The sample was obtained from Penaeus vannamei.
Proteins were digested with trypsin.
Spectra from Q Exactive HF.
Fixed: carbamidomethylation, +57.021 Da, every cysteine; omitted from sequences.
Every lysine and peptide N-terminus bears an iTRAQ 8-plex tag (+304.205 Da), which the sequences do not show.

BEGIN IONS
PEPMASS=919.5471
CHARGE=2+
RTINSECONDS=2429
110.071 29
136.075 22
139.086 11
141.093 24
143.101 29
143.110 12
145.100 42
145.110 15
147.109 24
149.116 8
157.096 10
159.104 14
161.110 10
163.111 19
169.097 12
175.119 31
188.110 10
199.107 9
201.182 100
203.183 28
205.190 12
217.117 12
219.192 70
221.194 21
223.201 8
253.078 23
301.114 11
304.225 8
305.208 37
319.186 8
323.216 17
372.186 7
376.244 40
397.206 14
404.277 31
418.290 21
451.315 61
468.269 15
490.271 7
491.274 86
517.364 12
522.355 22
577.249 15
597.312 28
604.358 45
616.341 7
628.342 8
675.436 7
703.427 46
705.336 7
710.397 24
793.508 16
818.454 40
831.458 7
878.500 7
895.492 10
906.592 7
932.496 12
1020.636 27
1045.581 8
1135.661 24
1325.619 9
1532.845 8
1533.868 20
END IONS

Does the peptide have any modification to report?
Yes, specifically deamidation on N5.

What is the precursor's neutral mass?
The expression (m/z − 1.00728) × 2 evaluates to 1837.080 Da.

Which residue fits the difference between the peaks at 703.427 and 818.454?
The spacing comes out at 115.027. That corresponds to asparagine (N) with deamidation, residue mass 115.027.

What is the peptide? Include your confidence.
ADLVN[Deamidated]NLGTIAK (confidence 0.99)

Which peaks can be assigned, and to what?
451.32: y1 | 522.36: y2 | 793.51: y5 | 906.59: y6 | 1020.64: y7 | 1135.66: y8 | 376.24: b1 | 491.27: b2 | 604.36: b3 | 703.43: b4 | 818.45: b5 | 932.50: b6 | 1045.58: b7 | 675.44: a4